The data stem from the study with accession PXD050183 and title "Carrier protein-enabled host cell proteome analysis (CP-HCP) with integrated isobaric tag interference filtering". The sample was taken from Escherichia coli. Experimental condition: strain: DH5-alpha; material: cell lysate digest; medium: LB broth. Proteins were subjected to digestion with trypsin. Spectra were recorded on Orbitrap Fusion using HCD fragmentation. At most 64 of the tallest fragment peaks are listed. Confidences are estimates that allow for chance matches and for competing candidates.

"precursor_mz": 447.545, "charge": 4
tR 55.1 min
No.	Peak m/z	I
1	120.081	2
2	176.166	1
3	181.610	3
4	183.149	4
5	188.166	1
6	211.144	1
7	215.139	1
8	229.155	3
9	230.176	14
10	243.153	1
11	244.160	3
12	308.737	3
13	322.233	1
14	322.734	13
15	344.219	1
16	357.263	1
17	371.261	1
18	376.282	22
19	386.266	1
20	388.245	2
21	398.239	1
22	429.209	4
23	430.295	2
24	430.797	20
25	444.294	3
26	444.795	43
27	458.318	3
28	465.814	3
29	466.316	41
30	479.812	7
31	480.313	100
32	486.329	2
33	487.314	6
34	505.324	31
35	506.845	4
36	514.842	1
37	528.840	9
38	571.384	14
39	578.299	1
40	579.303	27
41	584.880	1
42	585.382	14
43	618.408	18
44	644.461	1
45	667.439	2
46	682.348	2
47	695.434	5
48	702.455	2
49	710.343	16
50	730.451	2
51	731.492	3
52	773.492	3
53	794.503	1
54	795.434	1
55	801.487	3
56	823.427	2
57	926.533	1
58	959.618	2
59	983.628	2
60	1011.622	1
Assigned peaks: 376.282 y1 | 505.324 y2 | 618.408 y3 | 731.492 y4 | 644.461 b2 | 322.734 b2(2+) | 371.261 b3(2+) | 444.795 b4(2+) | 959.618 b5 | 480.313 b5(2+) | 528.840 b6(2+) | 585.382 b7(2+) | 487.314 y2-H2O | 244.160 y2-H2O(2+) | 120.081 immonium F
First choice: (+229.16)-GK(+229.16)PFAPLLEK(+229.16) (prob. 0.99)
Modifications: a TMT 6/10/11-plex tag on the N-terminus, a TMT 6/10/11-plex tag on K2 and a TMT 6/10/11-plex tag on K10
Chemical formula: C77[13C]12H146N15[15N]3O19
Explained intensity: 55%
Cleavages seen: 8 of 9
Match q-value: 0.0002
Protein's organism: Escherichia coli
Precursor neutral mass: 1786.151 Da